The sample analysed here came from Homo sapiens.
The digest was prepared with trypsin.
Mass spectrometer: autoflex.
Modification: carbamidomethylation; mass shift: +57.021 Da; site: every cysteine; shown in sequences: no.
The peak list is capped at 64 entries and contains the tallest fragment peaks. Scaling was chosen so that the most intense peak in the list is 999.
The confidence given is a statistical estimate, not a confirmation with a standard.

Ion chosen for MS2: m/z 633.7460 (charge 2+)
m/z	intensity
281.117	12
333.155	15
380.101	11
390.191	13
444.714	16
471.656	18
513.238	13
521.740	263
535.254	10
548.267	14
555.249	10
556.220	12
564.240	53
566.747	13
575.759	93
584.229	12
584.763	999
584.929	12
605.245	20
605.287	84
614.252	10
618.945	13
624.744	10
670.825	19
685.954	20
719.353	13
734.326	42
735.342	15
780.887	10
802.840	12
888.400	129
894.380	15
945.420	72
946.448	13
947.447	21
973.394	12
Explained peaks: 390.19 [y4], 548.27 [y6 +SA], 605.29 [y7 +G], 734.33 [y8 +E], 888.40 [y10 +PG], 945.42 [y11 +G], 521.74 [y12^2+ +P], 605.25 [y13^2+ +S(+79.97)], 564.24 [b7-H3PO4], 584.76 [precursor-H3PO4^2+], 624.74 [precursor-H2O^2+]
Call: GS(+79.97)PGPGEGSAGGEK (confidence 0.99)
PTMs: phosphorylation on S2; Monoisotopic mass: 1265.4925 Da; From protein: Transcription intermediary factor 1-beta (TRIM28, Q13263); Position in protein: 18-31; Taxon: Homo sapiens; Precursor neutral mass: 1265.477 Da; Specificity: one end was not made by the enzyme; Stretches of unproven order: P5-G6, S9-A10, G11-K14